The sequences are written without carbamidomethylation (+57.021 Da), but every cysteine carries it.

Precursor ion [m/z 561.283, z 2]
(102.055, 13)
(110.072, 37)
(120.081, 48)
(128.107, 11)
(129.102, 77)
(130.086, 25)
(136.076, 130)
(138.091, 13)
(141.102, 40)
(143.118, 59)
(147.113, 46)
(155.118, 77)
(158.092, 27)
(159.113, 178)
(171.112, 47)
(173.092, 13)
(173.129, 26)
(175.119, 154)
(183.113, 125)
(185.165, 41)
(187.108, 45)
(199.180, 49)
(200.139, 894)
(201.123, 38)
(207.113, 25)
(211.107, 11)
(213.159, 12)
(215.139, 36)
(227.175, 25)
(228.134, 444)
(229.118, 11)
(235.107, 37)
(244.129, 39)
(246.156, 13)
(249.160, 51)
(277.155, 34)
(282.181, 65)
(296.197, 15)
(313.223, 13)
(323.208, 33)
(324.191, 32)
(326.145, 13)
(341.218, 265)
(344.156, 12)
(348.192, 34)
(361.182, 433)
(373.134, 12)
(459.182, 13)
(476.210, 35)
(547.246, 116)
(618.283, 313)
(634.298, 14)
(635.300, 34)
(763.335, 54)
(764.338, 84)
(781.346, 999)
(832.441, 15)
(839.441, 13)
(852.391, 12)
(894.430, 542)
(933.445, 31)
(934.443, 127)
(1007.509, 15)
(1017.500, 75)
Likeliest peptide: NLIYAADGER, 0.99
Modified residues: none
Monoisotopic mass: 1120.5513 Da
Bond coverage: 8 of 9
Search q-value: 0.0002
Stretches of unproven order: G8-E9
Peaks accounted for:
ion	m/z
imm E	102.055
imm Y	136.076
y1-NH3	158.092
y1	175.119
int(LI-CO)	199.180
a2	200.139
int(YA-CO)	207.113
b2-NH3	211.107
int(LI)	227.175
b2	228.134
int(YA)	235.107
int(IY-CO)	249.160
int(IY)	277.155
a3	313.223
b3-H2O	323.208
b3-NH3	324.191
b3	341.218
y3-NH3	344.156
int(IYA)	348.192
y3	361.182
int(ADGE)	373.134
y4-NH3	459.182
y4	476.210
y5	547.246
y6	618.283
y7-H2O	763.335
y7	781.346
y8	894.430
y9	1007.509

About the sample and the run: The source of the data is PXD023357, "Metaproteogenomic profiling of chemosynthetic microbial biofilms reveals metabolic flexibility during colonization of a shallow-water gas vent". Sample details: organism: microbial mat metagenome (Epsilon- and Gammaproteobacteria); material: filamentous microbial biofilm; setting: shallow-water marine gas vent, about 3 m depth; extract: total protein, Laemmli buffer and urea, in-gel trypsin digest; method: label-free nanoLC-MS/MS, C18, Q Exactive HF, data-dependent acquisition. Digestion was done with trypsin.